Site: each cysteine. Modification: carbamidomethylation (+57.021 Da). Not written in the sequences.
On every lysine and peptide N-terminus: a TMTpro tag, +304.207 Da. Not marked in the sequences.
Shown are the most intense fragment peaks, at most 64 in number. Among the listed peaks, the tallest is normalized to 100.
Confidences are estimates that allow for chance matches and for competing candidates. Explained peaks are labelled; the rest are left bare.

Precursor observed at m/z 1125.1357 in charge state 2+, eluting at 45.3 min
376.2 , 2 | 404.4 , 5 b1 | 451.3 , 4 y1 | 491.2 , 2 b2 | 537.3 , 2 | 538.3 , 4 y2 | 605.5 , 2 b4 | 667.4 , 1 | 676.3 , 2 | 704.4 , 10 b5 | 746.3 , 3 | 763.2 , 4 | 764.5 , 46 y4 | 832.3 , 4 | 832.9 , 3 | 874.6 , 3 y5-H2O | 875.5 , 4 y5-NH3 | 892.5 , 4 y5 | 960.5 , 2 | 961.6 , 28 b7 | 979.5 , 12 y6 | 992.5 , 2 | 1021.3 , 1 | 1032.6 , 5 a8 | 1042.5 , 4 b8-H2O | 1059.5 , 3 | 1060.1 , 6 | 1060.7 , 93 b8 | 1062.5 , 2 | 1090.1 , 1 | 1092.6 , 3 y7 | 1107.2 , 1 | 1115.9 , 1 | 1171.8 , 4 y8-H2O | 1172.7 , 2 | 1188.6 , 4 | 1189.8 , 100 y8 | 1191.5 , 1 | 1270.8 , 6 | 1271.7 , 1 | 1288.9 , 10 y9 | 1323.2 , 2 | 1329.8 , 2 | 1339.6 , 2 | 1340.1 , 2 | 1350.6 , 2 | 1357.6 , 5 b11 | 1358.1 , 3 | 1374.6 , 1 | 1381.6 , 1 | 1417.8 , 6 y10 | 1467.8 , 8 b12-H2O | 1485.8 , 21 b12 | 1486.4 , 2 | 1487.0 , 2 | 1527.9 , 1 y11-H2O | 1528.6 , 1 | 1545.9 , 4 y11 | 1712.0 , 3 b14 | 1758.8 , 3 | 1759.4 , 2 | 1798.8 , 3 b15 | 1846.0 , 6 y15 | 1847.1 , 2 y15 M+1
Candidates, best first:
* VSGGVQEVPLSQPESK (0.99)
Modified residues: only the fixed ones
Precursor mass error: +0.4 ppm
Bond coverage: 13 of 15
From protein: Collagen alpha-3(VI) chain (Col6a3, E9PWQ3)
Location: 819-834
Cleavage: one end was not made by the enzyme
Stretches of unproven order: P13-E14

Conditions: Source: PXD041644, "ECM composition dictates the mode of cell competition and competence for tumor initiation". This one is from Mus musculus. Dermis lysed in SDS/TEAB, S-Trap digestion with trypsin, TMTpro labelling of 12 samples, PNGaseF, high-pH RP-HPLC into 24 fractions, nanoLC on a 110 cm µPAC column, Orbitrap Fusion Lumos. Experimental condition: material: dermis. The sample was digested using trypsin. The peptide ions were fragmented by CID; the mass spectrometer was Orbitrap Fusion Lumos. Expect fragment mass errors of up to 0.5 m/z.